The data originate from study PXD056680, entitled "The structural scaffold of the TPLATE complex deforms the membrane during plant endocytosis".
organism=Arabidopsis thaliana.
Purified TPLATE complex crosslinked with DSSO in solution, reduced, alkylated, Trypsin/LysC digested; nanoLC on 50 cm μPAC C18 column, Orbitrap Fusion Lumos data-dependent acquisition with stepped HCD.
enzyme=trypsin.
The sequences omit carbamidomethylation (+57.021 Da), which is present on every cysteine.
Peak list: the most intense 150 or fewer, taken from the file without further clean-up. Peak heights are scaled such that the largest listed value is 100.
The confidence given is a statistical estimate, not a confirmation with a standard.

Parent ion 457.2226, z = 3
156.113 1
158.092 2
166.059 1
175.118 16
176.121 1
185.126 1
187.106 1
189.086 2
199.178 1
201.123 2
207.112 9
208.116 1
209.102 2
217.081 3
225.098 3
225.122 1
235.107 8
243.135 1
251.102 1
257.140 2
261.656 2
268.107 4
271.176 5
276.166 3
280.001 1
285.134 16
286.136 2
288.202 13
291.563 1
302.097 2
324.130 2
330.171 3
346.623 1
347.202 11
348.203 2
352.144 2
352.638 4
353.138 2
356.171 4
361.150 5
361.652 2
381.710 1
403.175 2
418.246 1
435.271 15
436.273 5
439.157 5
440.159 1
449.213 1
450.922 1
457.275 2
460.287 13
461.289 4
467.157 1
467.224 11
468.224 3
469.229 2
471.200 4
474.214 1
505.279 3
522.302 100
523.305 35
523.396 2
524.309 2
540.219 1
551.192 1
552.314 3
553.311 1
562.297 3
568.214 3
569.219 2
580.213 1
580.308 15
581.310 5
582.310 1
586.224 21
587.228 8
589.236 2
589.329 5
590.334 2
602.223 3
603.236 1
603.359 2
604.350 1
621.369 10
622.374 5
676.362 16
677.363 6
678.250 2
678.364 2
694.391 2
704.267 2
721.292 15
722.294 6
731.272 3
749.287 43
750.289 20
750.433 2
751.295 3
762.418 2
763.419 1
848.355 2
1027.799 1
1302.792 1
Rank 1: FHADDYVSFLR (very high)
Precursor error: -0.2 ppm; Matched intensity: 69%; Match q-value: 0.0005; Precursor neutral mass: 1368.646 Da; Order taken from the database: F1-H2
Fragment annotation: 158.092 is y1-NH3, 175.118 is y1, 176.121 is y1 M+1, 187.106 is internal-VS, 207.112 is internal-SF-CO, 208.116 is internal-SF-CO M+1, 209.102 is internal-HA, 235.107 is internal-SF, 257.140 is a2, 261.656 is y4²⁺, 271.176 is y2-NH3, 285.134 is b2, 286.136 is b2 M+1, 288.202 is y2, 302.097 is internal-ADD, 324.130 is internal-HAD, 356.171 is b3, 418.246 is y3-NH3, 435.271 is y3, 436.273 is y3 M+1, 439.157 is internal-HADD, 440.159 is internal-HADD M+1, 471.200 is b4, 505.279 is y4-NH3, 522.302 is y4, 523.305 is y4 M+1, 524.309 is y4 M+2, 568.214 is b5-H2O, 569.219 is b5-H2O M+1, 586.224 is b5, 587.228 is b5 M+1, 603.359 is y5-H2O, 604.350 is y5-NH3, 621.369 is y5, 622.374 is y5 M+1, 721.292 is a6, 722.294 is a6 M+1, 731.272 is b6-H2O, 749.287 is b6, 750.289 is b6 M+1, 751.295 is b6 M+2, 848.355 is b7
Apparently also in the isolation window: HSLEILSELATR (3+, m/z 456.92): 225.098 is b2, 276.166 is y2, 347.202 is y3, 460.287 is y4, 467.224 is b4, 580.308 is b5, 589.329 is y5, 676.362 is y6